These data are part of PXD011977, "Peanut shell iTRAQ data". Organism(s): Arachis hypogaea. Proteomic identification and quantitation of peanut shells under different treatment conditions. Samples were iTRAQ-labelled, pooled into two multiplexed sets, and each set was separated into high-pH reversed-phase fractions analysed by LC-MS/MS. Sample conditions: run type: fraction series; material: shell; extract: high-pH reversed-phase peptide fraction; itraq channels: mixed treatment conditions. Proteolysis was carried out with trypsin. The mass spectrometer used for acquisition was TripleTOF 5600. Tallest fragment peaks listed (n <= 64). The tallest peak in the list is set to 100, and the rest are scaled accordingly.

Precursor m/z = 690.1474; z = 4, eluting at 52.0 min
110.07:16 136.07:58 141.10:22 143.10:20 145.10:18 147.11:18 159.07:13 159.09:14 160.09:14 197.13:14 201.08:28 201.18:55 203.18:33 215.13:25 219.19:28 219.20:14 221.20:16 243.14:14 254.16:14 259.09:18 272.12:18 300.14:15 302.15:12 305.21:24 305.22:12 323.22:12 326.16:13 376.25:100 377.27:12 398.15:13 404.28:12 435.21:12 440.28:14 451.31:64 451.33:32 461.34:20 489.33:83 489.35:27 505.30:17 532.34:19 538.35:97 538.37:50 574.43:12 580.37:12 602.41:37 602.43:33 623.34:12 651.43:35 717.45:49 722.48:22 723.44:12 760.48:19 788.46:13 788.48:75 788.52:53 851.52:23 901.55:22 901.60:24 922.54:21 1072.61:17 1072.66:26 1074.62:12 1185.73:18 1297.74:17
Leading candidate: [iTRAQ8plex]-ALLN[Deamidated]AIGNLELTGSYAEALSK[iTRAQ8plex]
Reliability: very strong
Formula: C109[13C]14H205N29[15N]2O39 | Mass error: +6.7 ppm | Share of listed intensity explained: 48% | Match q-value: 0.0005 | Neutral mass: 2756.560 Da
Explained peaks: y1 = 451.31, y2 = 538.35, y3 = 651.43, y4 = 722.48, y5 = 851.52, y6 = 922.54, b1 = 376.25, b2 = 489.33, b3 = 602.41, b4 = 717.45, b5 = 788.48, b6 = 901.55, b9 = 1185.73, b10-NH3 = 1297.74, a2 = 461.34, a3 = 574.43, int(AE) = 201.08, int(LE) = 243.14, int(AEA) = 272.12, imm Y = 136.07